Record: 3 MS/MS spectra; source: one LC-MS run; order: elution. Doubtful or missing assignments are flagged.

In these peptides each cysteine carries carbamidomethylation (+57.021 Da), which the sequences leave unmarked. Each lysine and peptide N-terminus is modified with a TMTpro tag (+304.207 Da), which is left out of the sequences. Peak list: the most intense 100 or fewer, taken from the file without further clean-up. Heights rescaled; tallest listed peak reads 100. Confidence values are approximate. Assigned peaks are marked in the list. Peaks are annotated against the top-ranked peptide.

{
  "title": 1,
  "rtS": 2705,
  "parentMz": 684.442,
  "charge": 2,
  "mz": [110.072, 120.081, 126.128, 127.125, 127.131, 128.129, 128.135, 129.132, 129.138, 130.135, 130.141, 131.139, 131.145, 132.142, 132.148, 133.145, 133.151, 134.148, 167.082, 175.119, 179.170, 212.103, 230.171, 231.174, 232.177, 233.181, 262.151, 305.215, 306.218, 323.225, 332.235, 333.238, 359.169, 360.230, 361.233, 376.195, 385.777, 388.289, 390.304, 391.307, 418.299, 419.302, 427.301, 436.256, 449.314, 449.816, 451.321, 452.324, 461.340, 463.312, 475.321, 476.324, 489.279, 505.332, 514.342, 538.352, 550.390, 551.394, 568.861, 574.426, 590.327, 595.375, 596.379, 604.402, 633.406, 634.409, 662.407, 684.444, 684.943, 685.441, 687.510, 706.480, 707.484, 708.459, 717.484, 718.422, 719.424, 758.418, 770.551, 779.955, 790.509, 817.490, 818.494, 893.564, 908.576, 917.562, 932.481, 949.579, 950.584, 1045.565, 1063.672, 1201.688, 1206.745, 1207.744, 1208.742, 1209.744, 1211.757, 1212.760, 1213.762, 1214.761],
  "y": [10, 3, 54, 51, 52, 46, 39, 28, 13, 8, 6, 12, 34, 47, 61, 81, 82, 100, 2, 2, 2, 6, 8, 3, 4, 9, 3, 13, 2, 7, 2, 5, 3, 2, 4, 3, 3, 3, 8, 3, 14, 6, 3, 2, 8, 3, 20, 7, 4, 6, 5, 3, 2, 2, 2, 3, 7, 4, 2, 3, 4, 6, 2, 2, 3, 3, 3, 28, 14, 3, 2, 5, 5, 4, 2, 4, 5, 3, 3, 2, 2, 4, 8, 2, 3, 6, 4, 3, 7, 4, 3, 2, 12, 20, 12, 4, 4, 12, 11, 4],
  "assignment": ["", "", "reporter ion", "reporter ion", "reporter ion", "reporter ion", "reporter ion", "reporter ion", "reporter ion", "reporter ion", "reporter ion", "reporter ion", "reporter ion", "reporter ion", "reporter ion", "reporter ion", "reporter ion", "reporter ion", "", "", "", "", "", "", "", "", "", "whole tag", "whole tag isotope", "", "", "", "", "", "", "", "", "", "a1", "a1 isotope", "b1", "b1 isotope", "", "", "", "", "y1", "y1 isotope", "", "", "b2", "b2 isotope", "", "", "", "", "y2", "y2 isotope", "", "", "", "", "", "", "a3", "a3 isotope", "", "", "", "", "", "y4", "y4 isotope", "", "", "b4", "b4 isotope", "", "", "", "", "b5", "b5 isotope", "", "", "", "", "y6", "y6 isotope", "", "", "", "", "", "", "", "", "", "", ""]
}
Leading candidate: LGWGVVK via the M+1 peak
Match probability: 0.98
Next best: none

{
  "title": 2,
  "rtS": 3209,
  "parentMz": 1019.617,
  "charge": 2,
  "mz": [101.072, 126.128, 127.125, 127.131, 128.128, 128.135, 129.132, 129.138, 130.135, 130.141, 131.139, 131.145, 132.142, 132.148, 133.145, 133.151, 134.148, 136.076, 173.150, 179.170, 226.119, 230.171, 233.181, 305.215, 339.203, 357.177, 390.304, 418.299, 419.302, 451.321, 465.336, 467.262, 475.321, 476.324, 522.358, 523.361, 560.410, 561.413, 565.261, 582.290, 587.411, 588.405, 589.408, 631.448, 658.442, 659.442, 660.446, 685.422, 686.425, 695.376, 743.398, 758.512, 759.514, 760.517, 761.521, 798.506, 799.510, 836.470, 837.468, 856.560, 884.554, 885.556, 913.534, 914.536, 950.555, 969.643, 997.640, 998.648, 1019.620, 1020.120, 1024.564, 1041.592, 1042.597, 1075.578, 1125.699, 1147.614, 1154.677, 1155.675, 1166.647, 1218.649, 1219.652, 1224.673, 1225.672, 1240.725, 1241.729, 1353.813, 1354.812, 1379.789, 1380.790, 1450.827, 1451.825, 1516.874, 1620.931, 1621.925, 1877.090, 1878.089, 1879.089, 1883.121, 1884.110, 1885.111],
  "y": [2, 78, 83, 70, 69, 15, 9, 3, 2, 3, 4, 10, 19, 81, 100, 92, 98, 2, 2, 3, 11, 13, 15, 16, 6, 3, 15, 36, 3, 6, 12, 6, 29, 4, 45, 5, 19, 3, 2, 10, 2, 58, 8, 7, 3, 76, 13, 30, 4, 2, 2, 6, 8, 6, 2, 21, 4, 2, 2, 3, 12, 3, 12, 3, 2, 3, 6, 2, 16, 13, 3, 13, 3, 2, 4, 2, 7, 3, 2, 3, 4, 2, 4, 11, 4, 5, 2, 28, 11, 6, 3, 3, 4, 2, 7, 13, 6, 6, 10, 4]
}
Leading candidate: none found

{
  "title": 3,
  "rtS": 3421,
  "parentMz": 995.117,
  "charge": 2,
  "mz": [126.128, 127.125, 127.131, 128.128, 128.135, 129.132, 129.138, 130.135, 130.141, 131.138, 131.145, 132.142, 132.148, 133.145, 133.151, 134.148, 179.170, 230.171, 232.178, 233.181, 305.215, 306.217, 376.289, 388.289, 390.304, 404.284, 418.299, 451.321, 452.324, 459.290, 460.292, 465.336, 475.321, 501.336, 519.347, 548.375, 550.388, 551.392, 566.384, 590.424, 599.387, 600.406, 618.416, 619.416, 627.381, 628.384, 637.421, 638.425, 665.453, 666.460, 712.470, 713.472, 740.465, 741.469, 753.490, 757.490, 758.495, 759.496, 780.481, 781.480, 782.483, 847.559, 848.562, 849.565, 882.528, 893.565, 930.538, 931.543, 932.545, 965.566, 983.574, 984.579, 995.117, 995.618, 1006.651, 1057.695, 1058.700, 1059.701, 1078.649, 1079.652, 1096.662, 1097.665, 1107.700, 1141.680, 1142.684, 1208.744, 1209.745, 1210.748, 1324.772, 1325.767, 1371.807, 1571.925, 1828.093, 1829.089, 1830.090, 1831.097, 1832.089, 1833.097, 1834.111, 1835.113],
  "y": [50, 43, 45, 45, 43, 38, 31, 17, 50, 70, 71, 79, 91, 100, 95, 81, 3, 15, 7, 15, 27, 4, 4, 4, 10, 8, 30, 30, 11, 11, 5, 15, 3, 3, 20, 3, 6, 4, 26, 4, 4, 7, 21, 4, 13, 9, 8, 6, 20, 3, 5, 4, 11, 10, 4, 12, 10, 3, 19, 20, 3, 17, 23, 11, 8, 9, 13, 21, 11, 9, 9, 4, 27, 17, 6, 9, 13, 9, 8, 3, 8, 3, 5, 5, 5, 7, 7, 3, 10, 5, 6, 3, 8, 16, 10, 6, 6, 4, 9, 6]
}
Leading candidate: no reliable match

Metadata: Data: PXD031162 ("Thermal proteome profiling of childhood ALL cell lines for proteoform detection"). This sample is of Homo sapiens origin. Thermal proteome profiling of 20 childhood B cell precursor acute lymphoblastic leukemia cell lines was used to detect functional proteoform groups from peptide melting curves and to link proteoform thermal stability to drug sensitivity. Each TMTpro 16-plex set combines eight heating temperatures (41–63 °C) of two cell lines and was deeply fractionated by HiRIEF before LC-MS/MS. Conditions of this sample: material: cells; health: childhood B cell precursor acute lymphoblastic leukemia; extract: soluble protein after heat treatment; fraction: 56. The protease here was trypsin. These are HCD spectra acquired on Q Exactive HF.